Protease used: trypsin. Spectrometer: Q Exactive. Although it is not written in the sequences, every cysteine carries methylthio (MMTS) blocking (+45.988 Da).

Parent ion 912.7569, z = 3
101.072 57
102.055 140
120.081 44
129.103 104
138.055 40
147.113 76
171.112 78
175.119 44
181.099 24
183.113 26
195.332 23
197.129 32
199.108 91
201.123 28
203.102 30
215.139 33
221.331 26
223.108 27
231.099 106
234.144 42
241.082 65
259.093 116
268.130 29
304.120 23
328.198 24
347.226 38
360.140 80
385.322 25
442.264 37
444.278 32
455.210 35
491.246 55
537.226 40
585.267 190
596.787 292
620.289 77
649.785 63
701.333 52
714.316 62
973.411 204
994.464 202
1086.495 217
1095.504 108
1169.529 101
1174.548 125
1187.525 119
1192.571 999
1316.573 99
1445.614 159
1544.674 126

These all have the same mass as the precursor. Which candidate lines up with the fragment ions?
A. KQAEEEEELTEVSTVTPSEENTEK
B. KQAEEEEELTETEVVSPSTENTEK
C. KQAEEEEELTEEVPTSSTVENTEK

Option C. The number of matched b and y ions is 9 for A, 8 for B and 14 for C.

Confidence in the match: confident
Ions assigned:
y(11) 1192.571
y(11)++ 596.787
b(9) 1086.495
b(8) 973.411
y(9) 994.464
b(10)-H2O++ 585.267
b(12) 1445.614
E immonium 102.055
b(13) 1544.674
y(11)-H2O 1174.548
b(10) 1187.525
int EE 259.093
y(10) 1095.504
int TE 231.099
y(1)-H2O 129.103
b(10)-H2O 1169.529
b(11) 1316.573
int PT 199.108
int TEE 360.140
int PT-CO 171.112
y(5) 620.289
y(1) 147.113
int EE-H2O 241.082
b(11)-H2O++ 649.785
b(12)-H2O++ 714.316
Q immonium 101.072
y(4) 491.246
y(6)-H2O 701.333
b(2)-H2O++ 120.081
int EEVP 455.210
int LT 215.139
int VP 197.129
int TE-CO 203.102
int TV 201.123
int TV-H2O 183.113
b(3) 328.198